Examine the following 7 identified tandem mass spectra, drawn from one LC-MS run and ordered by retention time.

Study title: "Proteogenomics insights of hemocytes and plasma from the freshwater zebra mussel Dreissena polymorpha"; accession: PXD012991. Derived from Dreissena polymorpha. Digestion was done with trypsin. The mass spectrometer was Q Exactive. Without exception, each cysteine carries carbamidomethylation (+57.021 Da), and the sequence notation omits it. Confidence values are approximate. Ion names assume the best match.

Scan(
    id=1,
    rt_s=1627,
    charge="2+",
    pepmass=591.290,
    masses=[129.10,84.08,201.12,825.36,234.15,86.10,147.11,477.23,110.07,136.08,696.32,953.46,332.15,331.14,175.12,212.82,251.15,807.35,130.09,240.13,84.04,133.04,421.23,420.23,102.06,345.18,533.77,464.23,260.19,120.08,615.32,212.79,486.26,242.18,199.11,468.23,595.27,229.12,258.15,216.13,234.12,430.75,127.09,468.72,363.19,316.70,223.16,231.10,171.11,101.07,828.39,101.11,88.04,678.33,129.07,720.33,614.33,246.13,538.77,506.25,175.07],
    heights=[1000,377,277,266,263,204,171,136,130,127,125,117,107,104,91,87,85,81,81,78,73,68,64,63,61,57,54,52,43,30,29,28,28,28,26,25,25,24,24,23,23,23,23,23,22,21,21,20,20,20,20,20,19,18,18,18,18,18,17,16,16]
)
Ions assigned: imm E-H2O 84.04, imm K-NH3 84.08, imm L/I 86.10, a1 88.04, imm K 101.11, imm E 102.06, y1-H2O 129.10, y1-NH3 130.09, y1 147.11, a2 201.12, y2-H2O 216.13, b2 229.12, int ET 231.10, y2 234.15, int KE-H2O 240.13, int LK 242.18, int KE 258.15, y3-H2O 345.18, y3 363.19, y4 464.23, y8-NH3 2+ 468.72, y8 2+ 477.23, b4 486.26, y9 2+ 533.77, y5 595.27, y6 696.32, y7-H2O 807.35, y7 825.36, y8 953.46
Peptide call: DLKETMTESK
Confidence: confident
Also possible: none close
Chemical formula: C48H84N12O20S
Theoretical neutral mass: 1180.5646 Da
Matched intensity: 72%
Bonds covered: 9 of 9
Measured neutral mass: 1180.565 Da

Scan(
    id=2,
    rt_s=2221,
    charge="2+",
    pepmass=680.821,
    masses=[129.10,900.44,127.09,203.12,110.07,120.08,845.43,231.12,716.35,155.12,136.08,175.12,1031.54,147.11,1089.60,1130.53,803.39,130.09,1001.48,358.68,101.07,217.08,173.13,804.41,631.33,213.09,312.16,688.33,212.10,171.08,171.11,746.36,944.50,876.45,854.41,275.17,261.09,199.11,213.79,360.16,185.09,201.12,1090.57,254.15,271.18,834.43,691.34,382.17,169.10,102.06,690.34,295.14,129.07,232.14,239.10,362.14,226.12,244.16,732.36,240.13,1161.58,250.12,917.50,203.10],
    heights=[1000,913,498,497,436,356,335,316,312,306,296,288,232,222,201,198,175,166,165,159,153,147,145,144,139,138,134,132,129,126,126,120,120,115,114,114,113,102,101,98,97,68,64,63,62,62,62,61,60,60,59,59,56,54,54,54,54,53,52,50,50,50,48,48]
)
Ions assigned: imm Q 101.07, imm E 102.06, y1 175.12, a2 203.12, b2 231.12, y2 232.14, y6 2+ 358.68, b3 360.16, int MET 362.14, y6 716.35, y7 803.39, y8 900.44, y9 1001.48, y10 1130.53
Peptide call: VMETPSPQCVGR
Confidence: confident
Also possible: none close
Chemical formula: C55H93N17O19S2
Theoretical neutral mass: 1359.6275 Da
Matched intensity: 31%
Bonds covered: 7 of 11
Measured neutral mass: 1359.627 Da

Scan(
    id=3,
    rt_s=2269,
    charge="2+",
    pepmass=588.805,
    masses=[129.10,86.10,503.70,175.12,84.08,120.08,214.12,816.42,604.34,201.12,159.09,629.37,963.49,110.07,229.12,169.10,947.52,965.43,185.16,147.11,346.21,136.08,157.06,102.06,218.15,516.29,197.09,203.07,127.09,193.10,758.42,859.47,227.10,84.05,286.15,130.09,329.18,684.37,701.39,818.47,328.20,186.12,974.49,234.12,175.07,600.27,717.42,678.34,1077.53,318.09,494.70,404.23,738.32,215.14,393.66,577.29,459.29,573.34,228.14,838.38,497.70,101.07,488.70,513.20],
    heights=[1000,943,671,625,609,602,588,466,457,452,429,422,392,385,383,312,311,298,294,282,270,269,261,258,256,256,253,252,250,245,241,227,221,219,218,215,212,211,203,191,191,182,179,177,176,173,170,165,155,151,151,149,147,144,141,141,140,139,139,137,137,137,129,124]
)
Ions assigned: imm Q-NH3 84.05, imm K-NH3 84.08, imm L/I 86.10, imm Q 101.07, imm F 120.08, y1-H2O 129.10, y1-NH3 130.09, y1 147.11, a2 186.12, b2-NH3 197.09, y2-NH3 201.12, b2 214.12, y2 218.15, y3-H2O 328.20, y3-NH3 329.18, y3 346.21, y4 459.29, y5 573.34, y6-NH3 684.37, y6 701.39, y7 816.42, y8 963.49, y9 1077.53
Peptide call: VNFDQNIQAK
Confidence: confident
Also possible: none close
Chemical formula: C51H81N15O17
Theoretical neutral mass: 1175.5935 Da
Matched intensity: 44%
Bonds covered: 9 of 9
Measured neutral mass: 1175.595 Da

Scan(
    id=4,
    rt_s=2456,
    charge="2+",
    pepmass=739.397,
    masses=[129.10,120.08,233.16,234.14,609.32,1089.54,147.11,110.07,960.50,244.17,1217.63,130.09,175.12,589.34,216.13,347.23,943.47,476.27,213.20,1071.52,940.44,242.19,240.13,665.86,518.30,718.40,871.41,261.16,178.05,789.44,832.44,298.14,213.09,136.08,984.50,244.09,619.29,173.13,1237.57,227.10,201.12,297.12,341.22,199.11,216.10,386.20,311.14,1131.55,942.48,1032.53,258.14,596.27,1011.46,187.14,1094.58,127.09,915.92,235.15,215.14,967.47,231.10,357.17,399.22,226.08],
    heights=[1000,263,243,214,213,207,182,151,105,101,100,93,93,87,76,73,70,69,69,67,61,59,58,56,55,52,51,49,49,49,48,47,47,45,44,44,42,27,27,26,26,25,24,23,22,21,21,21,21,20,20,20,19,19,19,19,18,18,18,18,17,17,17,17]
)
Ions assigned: imm F 120.08, y1-H2O 129.10, y1-NH3 130.09, y1 147.11, int LS-CO 173.13, int LS 201.12, int NE-CO 216.10, y2-H2O 216.13, int NE-H2O 226.08, a2 233.16, y2 234.14, int KE-H2O 240.13, int LK 242.19, int NE 244.09, int KE 258.14, b2 261.16, y3 347.23, int NEL 357.17, int KEQ 386.20, y4 476.27, b4 518.30, y10 2+ 609.32, y11 2+ 665.86, y6 718.40, y7 832.44, y8-H2O 942.48, y8-NH3 943.47, y8 960.50, y9-H2O 1071.52, y9 1089.54, b9 1131.55, y10 1217.63
Peptide call: FLKEQNELELSK
Confidence: confident
Also possible: none close
Chemical formula: C66H108N16O22
Theoretical neutral mass: 1476.7824 Da
Matched intensity: 73%
Bonds covered: 10 of 11
Measured neutral mass: 1476.779 Da

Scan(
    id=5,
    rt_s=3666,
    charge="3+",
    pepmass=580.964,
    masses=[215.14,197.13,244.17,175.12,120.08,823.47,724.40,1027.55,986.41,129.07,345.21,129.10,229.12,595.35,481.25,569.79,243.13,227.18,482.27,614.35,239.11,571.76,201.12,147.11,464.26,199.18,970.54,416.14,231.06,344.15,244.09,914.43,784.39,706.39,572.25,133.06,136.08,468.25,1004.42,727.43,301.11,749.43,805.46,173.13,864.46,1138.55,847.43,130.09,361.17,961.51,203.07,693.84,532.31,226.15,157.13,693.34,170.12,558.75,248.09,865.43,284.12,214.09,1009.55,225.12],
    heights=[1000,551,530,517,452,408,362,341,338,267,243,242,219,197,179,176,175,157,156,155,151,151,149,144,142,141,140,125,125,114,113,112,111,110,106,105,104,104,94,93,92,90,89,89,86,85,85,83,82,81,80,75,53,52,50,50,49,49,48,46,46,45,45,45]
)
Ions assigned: imm F 120.08, y1-H2O 129.10, y1-NH3 130.09, y1 147.11, int IL-CO 199.18, int LD-CO 201.12, int DD-CO 203.07, a2 215.14, b2-H2O 225.12, y2-H2O 226.15, int IL 227.18, int LD 229.12, int DD 231.06, int HT 239.11, b2 243.13, int DQ 244.09, y2 244.17, int DQG 301.11, int LDD 344.15, y3 345.21, int DDQG 416.14, y4-H2O 464.26, y4 482.27, y10-NH3 2+ 569.79, y5 595.35, y12 2+ 693.34, y12 2+ M+1 693.84, y6-H2O 706.39, y6 724.40, y7-H2O 805.46, y7 823.47, y8 970.54, y9-H2O 1009.55, y9 1027.55
Peptide call: EILDDQGFVEIHTPK
Confidence: confident
Also possible: none close
Chemical formula: C78H121N19O26
Theoretical neutral mass: 1739.8730 Da
Matched intensity: 63%
Bonds covered: 11 of 14
Measured neutral mass: 1739.870 Da

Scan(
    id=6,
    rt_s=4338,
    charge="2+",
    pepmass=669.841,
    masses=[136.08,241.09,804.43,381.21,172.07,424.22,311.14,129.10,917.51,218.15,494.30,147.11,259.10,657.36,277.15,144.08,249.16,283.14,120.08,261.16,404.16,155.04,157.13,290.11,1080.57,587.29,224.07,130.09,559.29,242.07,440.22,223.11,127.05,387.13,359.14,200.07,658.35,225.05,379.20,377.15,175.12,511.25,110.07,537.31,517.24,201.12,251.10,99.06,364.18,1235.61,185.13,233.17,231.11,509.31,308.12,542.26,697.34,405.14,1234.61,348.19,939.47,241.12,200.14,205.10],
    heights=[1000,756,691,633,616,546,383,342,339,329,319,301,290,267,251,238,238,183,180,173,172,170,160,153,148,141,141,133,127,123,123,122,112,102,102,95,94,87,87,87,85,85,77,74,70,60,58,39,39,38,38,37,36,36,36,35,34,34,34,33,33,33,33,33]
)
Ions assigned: imm F 120.08, y1-H2O 129.10, y1-NH3 130.09, imm Y 136.08, a2 144.08, y1 147.11, b2-NH3 155.04, b2 172.07, y2-H2O 200.14, y2-NH3 201.12, y2 218.15, int SY-CO 223.11, a3 231.11, int IF-CO 233.17, b3-H2O 241.09, b3-NH3 242.07, int YI-CO 249.16, int SY 251.10, b3 259.10, int IF 261.16, int YI 277.15, int FY-CO 283.14, int GSY-H2O 290.11, int GSY 308.12, int FY 311.14, int IYA 348.19, y3-NH3 364.18, y3 381.21, b4-H2O 404.16, b4-NH3 405.14, int YIF 424.22, int YIY 440.22, y4 494.30, int SYIF 511.25, b5-H2O 517.24, int IFYI 537.31, int YIFY 587.29, y5 657.36, y6 804.43, y7 917.51, y8 1080.57
Peptide call: NGSYIFYIYAK
Confidence: confident
Also possible: none close
Chemical formula: C66H91N13O17
Theoretical neutral mass: 1337.6656 Da
Matched intensity: 85%
Bonds covered: 9 of 10
Measured neutral mass: 1337.667 Da

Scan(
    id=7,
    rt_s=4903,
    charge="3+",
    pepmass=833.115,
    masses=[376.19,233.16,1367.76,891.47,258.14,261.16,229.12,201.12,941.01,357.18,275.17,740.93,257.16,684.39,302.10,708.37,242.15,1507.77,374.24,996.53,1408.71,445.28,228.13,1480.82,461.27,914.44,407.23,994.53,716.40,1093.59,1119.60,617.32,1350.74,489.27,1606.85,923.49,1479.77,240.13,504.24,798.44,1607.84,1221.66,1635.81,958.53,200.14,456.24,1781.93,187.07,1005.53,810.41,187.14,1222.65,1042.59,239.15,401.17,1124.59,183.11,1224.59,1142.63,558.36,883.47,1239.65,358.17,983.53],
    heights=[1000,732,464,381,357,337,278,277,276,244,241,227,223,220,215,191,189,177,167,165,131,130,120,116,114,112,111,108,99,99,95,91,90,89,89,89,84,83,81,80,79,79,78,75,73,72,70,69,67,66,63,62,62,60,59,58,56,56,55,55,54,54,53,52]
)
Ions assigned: int GE 187.07, int QV-CO 200.14, int LD-CO 201.12, int QV 228.13, int LD 229.12, a2 233.16, int LQ 242.15, y2-H2O 257.16, y2-NH3 258.14, b2 261.16, y2 275.17, int GED 302.10, int DLQ 357.18, b3-H2O 358.17, y3 374.24, b3 376.19, int VGED 401.17, y4 445.28, int DLQV 456.24, a4 461.27, b4 489.27, y5 558.36, b5 617.32, y12 2+ 684.39, b6 716.40, y13 2+ 740.93, y14 2+ 798.44, y16 2+ 891.47, y17 2+ 941.01, y8 958.53, y18-NH3 2+ 996.53, y12-NH3 1350.74, y12 1367.76, b13-H2O 1408.71, y16 1781.93
Peptide call: FLDLQVGEDLPQAIRDELAVQK
Confidence: confident
Also possible: none close
Chemical formula: C111H181N29O36
Theoretical neutral mass: 2496.3224 Da
Matched intensity: 75%
Bonds covered: 13 of 21
Measured neutral mass: 2496.323 Da